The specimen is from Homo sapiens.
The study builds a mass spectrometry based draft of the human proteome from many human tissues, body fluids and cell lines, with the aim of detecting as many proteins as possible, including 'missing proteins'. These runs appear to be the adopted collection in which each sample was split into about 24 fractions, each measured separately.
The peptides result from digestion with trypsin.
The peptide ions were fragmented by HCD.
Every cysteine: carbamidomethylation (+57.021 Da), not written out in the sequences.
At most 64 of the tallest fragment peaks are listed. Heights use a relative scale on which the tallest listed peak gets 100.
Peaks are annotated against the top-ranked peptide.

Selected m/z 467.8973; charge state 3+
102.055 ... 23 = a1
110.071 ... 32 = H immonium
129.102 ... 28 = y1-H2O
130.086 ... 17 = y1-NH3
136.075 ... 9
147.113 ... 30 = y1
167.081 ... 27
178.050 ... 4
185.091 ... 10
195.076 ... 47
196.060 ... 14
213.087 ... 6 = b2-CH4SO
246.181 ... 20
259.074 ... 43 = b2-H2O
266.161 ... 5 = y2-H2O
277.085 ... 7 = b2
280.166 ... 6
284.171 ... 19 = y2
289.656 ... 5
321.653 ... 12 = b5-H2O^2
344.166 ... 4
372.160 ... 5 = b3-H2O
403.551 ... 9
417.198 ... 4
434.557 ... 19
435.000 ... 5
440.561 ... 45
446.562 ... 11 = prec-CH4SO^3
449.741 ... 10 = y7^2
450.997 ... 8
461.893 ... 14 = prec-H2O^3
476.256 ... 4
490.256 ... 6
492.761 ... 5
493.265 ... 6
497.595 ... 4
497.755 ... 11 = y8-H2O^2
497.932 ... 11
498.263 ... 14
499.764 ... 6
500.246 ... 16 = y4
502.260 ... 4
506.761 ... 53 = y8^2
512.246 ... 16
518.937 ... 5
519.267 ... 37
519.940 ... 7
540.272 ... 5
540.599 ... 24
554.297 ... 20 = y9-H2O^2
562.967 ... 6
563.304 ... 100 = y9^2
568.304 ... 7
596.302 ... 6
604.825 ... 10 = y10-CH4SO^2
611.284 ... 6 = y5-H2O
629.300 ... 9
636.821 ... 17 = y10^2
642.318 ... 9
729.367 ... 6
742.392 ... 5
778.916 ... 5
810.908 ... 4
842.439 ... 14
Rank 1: EM(ox)LNRLESEHK
Est. probability: 99%
Modified residues: oxidation on M2
Chemical formula: C57H96N18O21S
Share of listed intensity explained: 52%
Bonds covered: 7 of 10
Protein's organism: Homo sapiens
Measured neutral mass: 1400.670 Da